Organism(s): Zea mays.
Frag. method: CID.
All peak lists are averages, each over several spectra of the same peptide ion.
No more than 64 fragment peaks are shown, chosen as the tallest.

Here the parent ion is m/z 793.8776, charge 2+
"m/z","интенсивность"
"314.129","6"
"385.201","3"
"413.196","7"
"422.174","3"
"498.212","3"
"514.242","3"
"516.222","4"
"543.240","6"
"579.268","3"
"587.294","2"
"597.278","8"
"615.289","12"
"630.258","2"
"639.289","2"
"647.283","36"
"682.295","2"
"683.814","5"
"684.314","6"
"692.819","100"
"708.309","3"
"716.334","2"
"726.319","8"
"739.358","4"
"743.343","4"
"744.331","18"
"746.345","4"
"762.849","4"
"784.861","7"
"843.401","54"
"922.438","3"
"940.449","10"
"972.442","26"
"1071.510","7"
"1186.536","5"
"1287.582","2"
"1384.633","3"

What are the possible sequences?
{"TTPTDVEPVPQSC[Carbamidomethyl]R": "99%"}

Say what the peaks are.
- y12^2, 692.819
- y7, 843.401
- y5, 647.283
- y8, 972.442
- b7, 744.331
- b6, 615.289
- b9, 940.449
- b7-H2O, 726.319
- b6-H2O, 597.278
- y7-H2O^2, 413.196
- y9, 1071.510
- parent-H2O^2, 784.861
- int PTD, 314.129
- y12-H2O^2 isotope, 684.314
- y12-H2O^2, 683.814
- y10, 1186.536
- y13^2, 743.343
- y6, 746.345
- b5, 516.222
- y12, 1384.633
- b5-H2O, 498.212
- b9-H2O, 922.438
- y3, 422.174
- a6, 587.294
- y11, 1287.582
- int PTDVEP, 639.289
- a7, 716.334
- y5-NH3, 630.258